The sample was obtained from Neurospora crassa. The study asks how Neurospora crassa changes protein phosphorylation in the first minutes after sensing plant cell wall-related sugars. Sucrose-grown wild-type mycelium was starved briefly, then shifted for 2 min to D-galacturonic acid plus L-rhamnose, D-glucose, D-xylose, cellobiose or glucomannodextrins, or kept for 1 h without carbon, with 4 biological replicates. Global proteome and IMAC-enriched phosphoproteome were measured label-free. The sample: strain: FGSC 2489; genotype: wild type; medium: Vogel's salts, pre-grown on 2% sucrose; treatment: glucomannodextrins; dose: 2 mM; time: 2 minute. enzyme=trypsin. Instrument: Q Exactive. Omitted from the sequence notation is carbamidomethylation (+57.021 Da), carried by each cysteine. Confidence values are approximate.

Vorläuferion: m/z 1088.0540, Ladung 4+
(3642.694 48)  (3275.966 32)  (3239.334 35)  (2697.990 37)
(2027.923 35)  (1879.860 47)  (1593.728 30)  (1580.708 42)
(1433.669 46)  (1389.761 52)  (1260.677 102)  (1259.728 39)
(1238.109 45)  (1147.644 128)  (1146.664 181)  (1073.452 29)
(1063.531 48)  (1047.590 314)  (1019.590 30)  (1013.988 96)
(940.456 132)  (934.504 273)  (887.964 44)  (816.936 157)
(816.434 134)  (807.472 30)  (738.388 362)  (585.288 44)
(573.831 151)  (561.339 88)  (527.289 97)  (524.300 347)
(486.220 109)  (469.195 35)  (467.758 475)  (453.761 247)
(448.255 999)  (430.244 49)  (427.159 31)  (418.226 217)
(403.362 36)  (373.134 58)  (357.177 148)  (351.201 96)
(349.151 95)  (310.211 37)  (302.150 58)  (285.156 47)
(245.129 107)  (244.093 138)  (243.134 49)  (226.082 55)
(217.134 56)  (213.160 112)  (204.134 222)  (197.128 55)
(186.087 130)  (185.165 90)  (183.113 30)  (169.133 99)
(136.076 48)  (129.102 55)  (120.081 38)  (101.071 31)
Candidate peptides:
#1 AAIRDPNPVIVLENELMYGQVFPMSEAAQKDDFVIPFGK, probability 90%
Modifications: none; Intensity explained: 84%; Bonds covered: 16 of 38; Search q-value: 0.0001; Species: Neurospora crassa; Stretches of unproven order: A1-D5, P6-N7, E13-E15, L16-Q20, P23-D32, F33-V34, G38-K39
Peaks accounted for:
* 204.134 = y2+
* 351.201 = y3+
* 448.255 = y4+
* 561.339 = y5+
* 807.472 = y7+
* 940.456 = y17++
* 1013.988 = y18++
* 1063.531 = y19++
* 527.289 = b5+
* 738.388 = b7+
* 418.226 = b8++
* 934.504 = b9+
* 467.758 = b9++
* 1047.590 = b10+
* 524.300 = b10++
* 1146.664 = b11+
* 573.831 = b11++
* 1259.728 = b12+
* 816.434 = b15++
* 129.102 = y1-H2O+
* 430.244 = y4-H2O+
* 1019.590 = a10+
* 169.133 = internal PV-CO
* 185.165 = internal VI-CO
* 186.087 = internal GQ
* 197.128 = internal PV
* 213.160 = internal VI
* 217.134 = internal LM-CO
* 226.082 = internal EN-H2O
* 243.134 = internal LE
* 244.093 = internal EN
* 245.129 = internal LM
* 285.156 = internal GQV
* 302.150 = internal PFG
* 310.211 = internal PVI
* 349.151 = internal YGQ
* 357.177 = internal LEN
* 373.134 = internal ENE
* 486.220 = internal LENE
* 101.071 = immonium Q
* 120.081 = immonium F
* 136.076 = immonium Y
* 816.936 = b15++ isotope